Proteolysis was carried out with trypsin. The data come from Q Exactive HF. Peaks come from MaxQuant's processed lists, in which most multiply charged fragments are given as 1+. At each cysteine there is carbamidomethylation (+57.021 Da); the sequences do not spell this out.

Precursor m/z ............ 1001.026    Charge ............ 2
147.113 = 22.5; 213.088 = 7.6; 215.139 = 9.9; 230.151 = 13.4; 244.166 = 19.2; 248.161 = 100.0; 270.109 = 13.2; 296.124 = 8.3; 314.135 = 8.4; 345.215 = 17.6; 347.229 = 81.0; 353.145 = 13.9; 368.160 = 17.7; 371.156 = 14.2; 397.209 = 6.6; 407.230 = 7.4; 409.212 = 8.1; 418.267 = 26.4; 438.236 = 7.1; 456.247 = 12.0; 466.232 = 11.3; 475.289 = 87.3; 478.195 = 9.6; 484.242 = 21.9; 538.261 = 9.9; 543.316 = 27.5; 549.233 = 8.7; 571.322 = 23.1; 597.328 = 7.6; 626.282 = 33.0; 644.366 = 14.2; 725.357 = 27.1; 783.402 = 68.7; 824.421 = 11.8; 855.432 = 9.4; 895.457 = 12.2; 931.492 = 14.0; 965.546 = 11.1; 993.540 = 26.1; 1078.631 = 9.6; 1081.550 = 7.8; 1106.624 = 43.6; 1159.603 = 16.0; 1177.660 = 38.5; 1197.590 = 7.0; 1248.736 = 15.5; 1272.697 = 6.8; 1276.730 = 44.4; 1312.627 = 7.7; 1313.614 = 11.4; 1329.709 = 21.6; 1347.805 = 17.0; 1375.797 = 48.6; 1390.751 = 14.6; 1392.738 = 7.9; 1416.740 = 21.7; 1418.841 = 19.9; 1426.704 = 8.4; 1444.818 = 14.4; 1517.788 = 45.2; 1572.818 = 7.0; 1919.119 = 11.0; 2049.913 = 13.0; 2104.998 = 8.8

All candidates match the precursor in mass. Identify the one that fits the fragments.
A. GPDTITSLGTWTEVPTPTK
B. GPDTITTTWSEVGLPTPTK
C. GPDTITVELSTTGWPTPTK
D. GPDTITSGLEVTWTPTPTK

D fits best.

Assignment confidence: 90%
Annotation: 248.161 = y2, 1517.788 = y14, 543.316 = y5, 147.113 = y1, 484.242 = b5, 1416.740 = y13, 1329.709 = y12, 345.215 = y3, 1159.603 = y10, 371.156 = b4, 644.366 = y6, 931.492 = y8, 353.145 = b4-H2O, 230.151 = y2-H2O, 270.109 = b3, 456.247 = a5, 824.421 = b9-H2O, 466.232 = b5-H2O, 314.135 = int PDT, 296.124 = int PDT-H2O, 1272.697 = y11, 397.209 = int TPTP